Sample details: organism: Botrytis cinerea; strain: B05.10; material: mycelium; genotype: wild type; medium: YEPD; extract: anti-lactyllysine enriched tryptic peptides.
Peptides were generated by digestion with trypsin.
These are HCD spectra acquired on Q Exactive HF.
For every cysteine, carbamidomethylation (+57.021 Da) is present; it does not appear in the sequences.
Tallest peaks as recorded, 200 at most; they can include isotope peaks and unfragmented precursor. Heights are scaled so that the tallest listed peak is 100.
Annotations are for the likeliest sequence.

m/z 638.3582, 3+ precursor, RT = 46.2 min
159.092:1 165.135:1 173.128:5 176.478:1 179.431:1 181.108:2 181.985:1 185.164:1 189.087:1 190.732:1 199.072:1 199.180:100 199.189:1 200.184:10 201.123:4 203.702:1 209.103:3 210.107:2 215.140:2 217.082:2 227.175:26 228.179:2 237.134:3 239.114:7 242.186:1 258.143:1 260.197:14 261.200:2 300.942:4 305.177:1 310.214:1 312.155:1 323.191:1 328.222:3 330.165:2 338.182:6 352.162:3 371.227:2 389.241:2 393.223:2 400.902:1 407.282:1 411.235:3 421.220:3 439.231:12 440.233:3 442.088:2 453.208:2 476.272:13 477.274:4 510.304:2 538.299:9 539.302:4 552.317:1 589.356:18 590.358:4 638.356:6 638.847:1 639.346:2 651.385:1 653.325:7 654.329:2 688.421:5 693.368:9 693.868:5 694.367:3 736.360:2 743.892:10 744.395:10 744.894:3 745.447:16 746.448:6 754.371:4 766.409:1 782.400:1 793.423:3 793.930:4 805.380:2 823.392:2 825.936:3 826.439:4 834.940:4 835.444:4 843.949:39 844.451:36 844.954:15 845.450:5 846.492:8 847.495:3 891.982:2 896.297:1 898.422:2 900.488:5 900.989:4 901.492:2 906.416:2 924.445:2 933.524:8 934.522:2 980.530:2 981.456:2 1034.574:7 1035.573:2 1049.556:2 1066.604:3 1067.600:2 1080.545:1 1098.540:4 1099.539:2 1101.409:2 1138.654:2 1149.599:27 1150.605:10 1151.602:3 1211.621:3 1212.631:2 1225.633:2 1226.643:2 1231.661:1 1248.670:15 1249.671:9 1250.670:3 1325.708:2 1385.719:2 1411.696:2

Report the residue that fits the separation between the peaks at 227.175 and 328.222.
The gap is 101.047, which matches threonine (T), residue mass 101.048.

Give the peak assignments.
* 173.128 = int TV-CO
* 189.087 = int TS
* 199.072 = int DT-H2O
* 199.180 = a2
* 200.184 = a2 M+1
* 201.123 = int TV
* 215.140 = int IT
* 217.082 = int DT
* 227.175 = b2
* 228.179 = b2 M+1
* 237.134 = int HV
* 239.114 = int TH
* 242.186 = y2-H2O
* 258.143 = int TGV
* 260.197 = y2
* 261.200 = y2 M+1
* 310.214 = b3-H2O
* 312.155 = int LSE-H2O
* 328.222 = b3
* 330.165 = int LSE
* 338.182 = int VTH
* 352.162 = int HVD
* 371.227 = y3-H2O
* 389.241 = y3
* 439.231 = int TVTH
* 440.233 = int TVTH M+1
* 453.208 = int THVD
* 476.272 = y4
* 477.274 = y4 M+1
* 589.356 = y5
* 590.358 = y5 M+1
* 638.356 = precursor³⁺
* 688.421 = y6
* 693.368 = y13²⁺
* 693.868 = y13²⁺ M+1
* 694.367 = y13²⁺ M+2
* 743.892 = y14²⁺
* 744.395 = y14²⁺ M+1
* 744.894 = y14²⁺ M+2
* 745.447 = y7
* 746.448 = y7 M+1
* 793.423 = y15²⁺
* 793.930 = y15²⁺ M+1
* 834.940 = y16-H2O²⁺
* 835.444 = y16-H2O²⁺ M+1
* 843.949 = y16²⁺
* 844.451 = y16²⁺ M+1
* 844.954 = y16²⁺ M+2
* 845.450 = y16²⁺ M+3
* 846.492 = y8
* 847.495 = y8 M+1
* 891.982 = y17-NH3²⁺
* 900.488 = y17²⁺
* 900.989 = y17²⁺ M+1
* 901.492 = y17²⁺ M+2
* 933.524 = y9
* 934.522 = y9 M+1
* 980.530 = b9
* 1034.574 = y10
* 1035.573 = y10 M+1
* 1049.556 = b10-H2O
* 1149.599 = y11
* 1150.605 = y11 M+1
* 1151.602 = y11 M+2
* 1225.633 = b12
* 1226.643 = b12 M+1
* 1248.670 = y12
* 1249.671 = y12 M+1
* 1250.670 = y12 M+2
* 1385.719 = y13

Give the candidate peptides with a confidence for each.
LITVTHVDTSTGVLSELK (confidence 98%)

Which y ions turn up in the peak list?
y2, y3, y4, y5, y6, y7, y8, y9, y10, y11, y12, y13, y14, y15, y16 and y17.

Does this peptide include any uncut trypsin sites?
No.